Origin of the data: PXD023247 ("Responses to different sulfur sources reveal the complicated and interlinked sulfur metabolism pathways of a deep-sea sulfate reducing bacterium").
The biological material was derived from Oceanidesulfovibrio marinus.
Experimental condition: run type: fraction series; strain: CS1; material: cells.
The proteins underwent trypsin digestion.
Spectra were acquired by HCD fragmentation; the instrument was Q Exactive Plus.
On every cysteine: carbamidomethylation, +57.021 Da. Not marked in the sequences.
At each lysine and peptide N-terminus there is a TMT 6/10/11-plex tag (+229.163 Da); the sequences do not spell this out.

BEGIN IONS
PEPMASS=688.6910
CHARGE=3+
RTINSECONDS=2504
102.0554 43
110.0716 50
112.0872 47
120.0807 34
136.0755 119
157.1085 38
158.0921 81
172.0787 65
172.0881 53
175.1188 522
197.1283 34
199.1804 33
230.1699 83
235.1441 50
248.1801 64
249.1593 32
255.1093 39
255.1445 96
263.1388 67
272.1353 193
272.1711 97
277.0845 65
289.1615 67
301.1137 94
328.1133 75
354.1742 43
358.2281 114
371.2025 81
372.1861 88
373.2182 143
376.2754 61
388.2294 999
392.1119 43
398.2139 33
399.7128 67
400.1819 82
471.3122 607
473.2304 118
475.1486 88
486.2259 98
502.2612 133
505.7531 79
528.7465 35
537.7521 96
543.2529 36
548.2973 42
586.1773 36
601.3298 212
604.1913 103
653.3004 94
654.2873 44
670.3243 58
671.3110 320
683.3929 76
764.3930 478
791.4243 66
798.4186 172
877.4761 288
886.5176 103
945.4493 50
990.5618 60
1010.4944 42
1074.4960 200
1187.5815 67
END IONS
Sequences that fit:
1) QIPDDM[Oxidation]ELIYVETPR, confident, 99%
Mods: oxidation on M6 | Elemental formula: C88[13C]4H147N20[15N]O30S | Bond coverage: 13 of 14 | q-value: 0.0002 | Neutral mass: 2063.051 Da | Stretches of unproven order: P3-D4
Assignments: imm(E) (102.0554), imm(R-NH3) (112.0872), imm(Y) (136.0755), y(1)-H2O (157.1085), y(1)-NH3 (158.0921), y(1) (175.1188), tag ion (230.1699), YV-CO internal (235.1441), y(2)-NH3 (255.1445), YV internal (263.1388), y(2) (272.1711), M[Oxidation]E internal (277.0845), PDD internal (328.1133), b(1) (358.2281), y(3) (373.2182), DM[Oxidation]E internal (392.1119), b(2) (471.3122), PDDM[Oxidation] internal (475.1486), y(4) (502.2612), y(5) (601.3298), PDDM[Oxidation]E internal (604.1913), b(4) (683.3929), y(6) (764.3930), b(5) (798.4186), y(7) (877.4761), b(6) (945.4493), y(8) (990.5618), b(7)-CH4SO (1010.4944), b(7) (1074.4960), b(8) (1187.5815)